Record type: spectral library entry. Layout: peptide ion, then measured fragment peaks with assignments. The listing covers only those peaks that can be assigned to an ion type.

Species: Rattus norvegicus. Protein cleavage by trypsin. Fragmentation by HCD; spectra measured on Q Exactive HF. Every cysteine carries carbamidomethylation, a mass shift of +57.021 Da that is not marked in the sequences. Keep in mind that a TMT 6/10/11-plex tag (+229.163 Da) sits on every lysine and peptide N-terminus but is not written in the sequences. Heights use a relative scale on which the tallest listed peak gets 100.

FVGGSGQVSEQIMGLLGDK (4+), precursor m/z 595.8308
101.0715 11 imm. Q
104.0537 7 imm. M
120.0811 5 imm. F
171.1131 4 GL internal
186.0874 7 GQ internal
217.0814 7 SE internal
230.1707 29 cleaved tag
258.1085 4 EQ internal
302.1544 3 IMG internal
327.1316 3 SEQ-H2O internal
331.2080 3 y4++
345.1409 16 SEQ internal
376.2759 53 y1
377.2362 3 b1
458.2265 3 SEQI internal
476.3082 7 b2
491.3040 22 y2
533.3304 6 b3
548.3250 100 y3
590.3489 12 b4
602.3576 3 y9++
661.4108 26 y4
677.3832 17 b5
734.4059 10 b6
831.5128 13 y6
834.4693 4 a7
862.4638 40 b7
961.5345 17 b8
1048.5645 4 b9
1177.6013 4 b10
1305.6602 4 b11
Certainty: 99%

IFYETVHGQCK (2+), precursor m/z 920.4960
110.0715 4 imm. H
230.1705 100 cleaved tag
315.2601 38 a1
343.2547 87 b1
376.2762 23 y1
429.7263 6 y5++
462.3281 5 a2
490.3232 46 b2
536.3065 30 y2
625.3895 6 a3
653.3870 27 b3
664.3637 18 y3
721.3878 99 y4
749.3744 18 y10++
754.4343 6 a4
782.4300 50 b4
858.4467 99 y5
865.4703 6 b5-H2O
883.4796 43 b5
911.4910 28 precursor-H2O++
911.9874 37 precursor-NH3++
954.5455 10 a6
957.5168 20 y6
964.5377 21 b6-H2O
982.5449 49 b6
1058.5651 38 y7
1091.6077 7 a7
1119.6066 33 b7
1176.6306 6 b8
1187.6108 22 y8
1350.6661 27 y9
1464.7076 4 b10
1497.7375 48 y10
Certainty: 99%